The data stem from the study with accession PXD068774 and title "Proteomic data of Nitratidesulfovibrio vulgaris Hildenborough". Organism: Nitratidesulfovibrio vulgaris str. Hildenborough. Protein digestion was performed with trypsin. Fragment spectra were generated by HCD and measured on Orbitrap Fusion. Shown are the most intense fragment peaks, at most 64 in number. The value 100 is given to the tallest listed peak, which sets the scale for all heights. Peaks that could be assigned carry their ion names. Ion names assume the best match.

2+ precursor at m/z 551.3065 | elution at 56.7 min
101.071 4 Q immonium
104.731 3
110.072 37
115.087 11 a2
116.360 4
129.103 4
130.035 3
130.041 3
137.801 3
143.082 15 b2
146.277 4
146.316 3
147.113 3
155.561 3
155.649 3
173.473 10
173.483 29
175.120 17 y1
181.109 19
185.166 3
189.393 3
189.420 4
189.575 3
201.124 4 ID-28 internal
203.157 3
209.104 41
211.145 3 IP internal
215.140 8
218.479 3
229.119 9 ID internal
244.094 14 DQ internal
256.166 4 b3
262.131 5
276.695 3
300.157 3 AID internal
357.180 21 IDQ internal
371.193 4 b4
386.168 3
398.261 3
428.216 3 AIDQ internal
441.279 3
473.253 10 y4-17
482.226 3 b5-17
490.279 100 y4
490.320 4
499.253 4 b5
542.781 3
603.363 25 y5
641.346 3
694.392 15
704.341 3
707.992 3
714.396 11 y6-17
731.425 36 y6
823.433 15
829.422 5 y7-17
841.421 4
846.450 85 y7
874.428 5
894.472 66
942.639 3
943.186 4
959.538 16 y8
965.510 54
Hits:
1. AAIDQIPAFR (prob. 0.99)
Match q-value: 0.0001
Neutral mass: 1100.598 Da
Residues the ladder does not order: P7-F9
Further peaks fit a co-eluting peptide: HAAETSIFAR/2 at m/z 551.79, with b2 209.104, y6 694.392, y7 823.433, y8 894.472, y9 965.510